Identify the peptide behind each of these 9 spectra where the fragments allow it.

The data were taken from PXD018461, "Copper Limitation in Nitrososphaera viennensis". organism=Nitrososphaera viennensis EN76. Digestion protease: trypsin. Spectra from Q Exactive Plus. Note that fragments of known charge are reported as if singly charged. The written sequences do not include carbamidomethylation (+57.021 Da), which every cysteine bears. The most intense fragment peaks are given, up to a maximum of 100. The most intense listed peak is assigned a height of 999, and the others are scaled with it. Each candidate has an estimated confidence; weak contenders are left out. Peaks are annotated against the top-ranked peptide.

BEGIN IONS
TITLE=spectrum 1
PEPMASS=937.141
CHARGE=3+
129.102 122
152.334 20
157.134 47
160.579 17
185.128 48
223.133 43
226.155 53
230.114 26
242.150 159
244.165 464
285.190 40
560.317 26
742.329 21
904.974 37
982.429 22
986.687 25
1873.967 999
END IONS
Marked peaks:
ion	m/z
y1-H2O	129.102
a2	157.134
b2	185.128
y2-H2O	226.155
GAT internal	230.114
b3	242.150
y2	244.165
Rank 1: IAGATTASEAAAQSGQPLRQQDDNALPK 0.60

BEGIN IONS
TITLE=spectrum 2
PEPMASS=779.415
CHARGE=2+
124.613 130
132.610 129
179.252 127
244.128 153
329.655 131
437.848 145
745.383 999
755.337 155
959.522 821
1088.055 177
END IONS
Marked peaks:
ion	m/z
b3	244.128
y6	745.383
y8	959.522
Rank 1: SGVQNLLTPEESRK 0.60

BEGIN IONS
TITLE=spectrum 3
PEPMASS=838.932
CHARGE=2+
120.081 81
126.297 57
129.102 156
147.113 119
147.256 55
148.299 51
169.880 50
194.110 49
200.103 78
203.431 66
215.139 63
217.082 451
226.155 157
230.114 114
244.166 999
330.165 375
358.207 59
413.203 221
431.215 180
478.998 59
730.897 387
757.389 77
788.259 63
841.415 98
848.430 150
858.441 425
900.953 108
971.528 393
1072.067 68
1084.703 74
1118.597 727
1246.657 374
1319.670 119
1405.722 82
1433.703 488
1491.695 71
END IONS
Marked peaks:
ion	m/z
imm. F	120.081
y1-H2O	129.102
y1	147.113
LT internal	215.139
b2	217.082
y2-H2O	226.155
TQ internal	230.114
y2	244.166
b3	330.165
y3	358.207
b4-H2O	413.203
b4	431.215
y12^2+	730.897
y6	757.389
y7-NH3	841.415
y7	858.441
y8	971.528
y9	1118.597
y10	1246.657
b11	1319.670
b12	1433.703
Rank 1: TDLTQFLTNRENPK 0.99
Intensity explained: 85%; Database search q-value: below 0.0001; Organism: Nitrososphaera viennensis; Stretches of unproven order: T1-D2, N9-E11

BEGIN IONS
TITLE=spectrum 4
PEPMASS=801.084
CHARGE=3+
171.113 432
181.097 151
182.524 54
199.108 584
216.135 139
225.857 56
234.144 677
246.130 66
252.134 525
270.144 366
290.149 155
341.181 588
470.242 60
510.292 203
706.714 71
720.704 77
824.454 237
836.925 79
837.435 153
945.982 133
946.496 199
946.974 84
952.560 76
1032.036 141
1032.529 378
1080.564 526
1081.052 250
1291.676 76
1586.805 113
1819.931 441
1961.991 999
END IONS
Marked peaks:
ion	m/z
GI internal	171.113
PT-H2O internal	181.097
PT internal	199.108
y2-H2O	216.135
y2	234.144
PTA-H2O internal	252.134
PTA internal	270.144
AAF internal	290.149
PTAA internal	341.181
y4	510.292
y20^3+	720.704
y7	824.454
y15^2+	836.925
y17^2+	945.982
b19^2+	946.496
y8	952.560
y19^2+	1032.036
y20^2+	1080.564
y16	1819.931
y18	1961.991
Rank 1: AGIPTAAFATFSDAQKAKDYISK 0.90
Intensity explained: 83%; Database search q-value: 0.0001; Organism: Nitrososphaera viennensis; Stretches of unproven order: A1-I3, A9-Q15, A17-D19, Y20-I21, S22-K23

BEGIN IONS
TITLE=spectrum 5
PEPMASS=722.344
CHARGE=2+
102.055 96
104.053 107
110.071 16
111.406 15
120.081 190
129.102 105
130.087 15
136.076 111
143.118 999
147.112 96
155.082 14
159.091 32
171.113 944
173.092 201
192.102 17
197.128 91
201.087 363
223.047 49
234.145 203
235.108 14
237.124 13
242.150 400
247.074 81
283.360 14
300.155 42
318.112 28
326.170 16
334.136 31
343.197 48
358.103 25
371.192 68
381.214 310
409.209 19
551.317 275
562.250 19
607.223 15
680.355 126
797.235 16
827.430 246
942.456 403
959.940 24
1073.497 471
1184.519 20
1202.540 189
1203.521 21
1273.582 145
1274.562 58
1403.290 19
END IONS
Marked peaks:
ion	m/z
imm. E	102.055
imm. M	104.053
imm. F	120.081
y1-H2O	129.102
y1-NH3	130.087
a2	143.118
y1	147.112
b2	171.113
AE-CO internal	173.092
AE internal	201.087
y2	234.145
FS internal	235.108
b3	242.150
MD internal	247.074
EGL internal	300.155
a4	343.197
b4	371.192
y3	381.214
y5	551.317
y6	680.355
y7	827.430
y8	942.456
y9	1073.497
y10-H2O	1184.519
y10	1202.540
y11	1273.582
Rank 1: GLAEMDFEGLFSK 0.99
Intensity explained: 90%; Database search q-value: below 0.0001; Organism: Nitrososphaera viennensis; Stretches of unproven order: G1-L2, G9-L10

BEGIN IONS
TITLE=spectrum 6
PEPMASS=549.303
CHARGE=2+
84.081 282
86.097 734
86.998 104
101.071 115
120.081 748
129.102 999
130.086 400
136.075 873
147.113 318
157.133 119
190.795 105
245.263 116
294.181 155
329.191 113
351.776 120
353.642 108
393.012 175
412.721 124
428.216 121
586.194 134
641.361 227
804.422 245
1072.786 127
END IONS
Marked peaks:
ion	m/z
imm. K-NH3	84.081
imm. L/I	86.097
imm. F	120.081
y1-H2O	129.102
y1-NH3	130.086
imm. Y	136.075
y1	147.113
y2	294.181
b5	641.361
b6	804.422
Rank 1: RLLEEYFK 0.90
Intensity explained: 76%; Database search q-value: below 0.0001; Organism: Nitrososphaera viennensis; Stretches of unproven order: R1-E5

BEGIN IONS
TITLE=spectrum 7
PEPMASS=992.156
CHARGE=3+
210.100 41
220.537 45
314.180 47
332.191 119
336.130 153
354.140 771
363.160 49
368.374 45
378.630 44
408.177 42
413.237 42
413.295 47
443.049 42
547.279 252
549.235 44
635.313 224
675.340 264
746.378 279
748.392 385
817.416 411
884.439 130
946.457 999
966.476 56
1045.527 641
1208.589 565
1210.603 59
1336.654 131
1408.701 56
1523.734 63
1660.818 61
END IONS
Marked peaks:
ion	m/z
y3-H2O	314.180
y3	332.191
b3-H2O	336.130
b3	354.140
y5	547.279
b6	635.313
y6	675.340
y7	746.378
b7	748.392
y8	817.416
y9	946.457
y10	1045.527
y11	1208.589
y12	1336.654
Rank 1: SEHPLAINKDIYADAQYVEAAQSQQGK 0.90
Intensity explained: 86%; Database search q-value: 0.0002; Organism: Nitrososphaera viennensis; Stretches of unproven order: S1-H3, P4-A6, N8-A15, S23-Q24, Q25-K27

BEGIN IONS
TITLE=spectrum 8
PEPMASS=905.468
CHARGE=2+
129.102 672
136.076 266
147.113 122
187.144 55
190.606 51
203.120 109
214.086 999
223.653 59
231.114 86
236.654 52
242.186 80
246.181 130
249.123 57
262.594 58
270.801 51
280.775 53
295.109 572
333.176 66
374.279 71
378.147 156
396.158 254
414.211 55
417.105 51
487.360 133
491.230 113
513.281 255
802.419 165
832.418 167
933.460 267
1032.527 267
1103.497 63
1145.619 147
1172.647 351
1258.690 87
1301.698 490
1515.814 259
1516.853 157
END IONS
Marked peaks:
ion	m/z
y1-H2O	129.102
y1	147.113
b2-CH4SO	231.114
y2	246.181
b2	295.109
y3	374.279
b3-H2O	378.147
b3	396.158
y4	487.360
b4-H2O	491.230
b14^2+	832.418
y10	1172.647
y11	1301.698
y13	1515.814
Rank 1: FM(ox)TIEDQVDEVLKVK 0.99
Intensity explained: 51%; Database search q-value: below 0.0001; Organism: Nitrososphaera viennensis; Stretches of unproven order: F1-M2, D6-V11

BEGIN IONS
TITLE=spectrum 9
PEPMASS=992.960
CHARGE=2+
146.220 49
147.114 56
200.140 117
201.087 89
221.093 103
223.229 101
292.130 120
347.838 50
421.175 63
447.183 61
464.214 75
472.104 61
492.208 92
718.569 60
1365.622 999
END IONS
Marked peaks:
ion	m/z
y1	147.114
y2-H2O	200.140
AE internal	201.087
b2	221.093
b3	292.130
b4	421.175
a5	464.214
b5	492.208
y13	1365.622
Rank 1: GYAEAKPELDTDGYDAAAK 0.90
Intensity explained: 82%; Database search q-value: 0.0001; Organism: Nitrososphaera viennensis; Stretches of unproven order: G1-Y2, P7-A18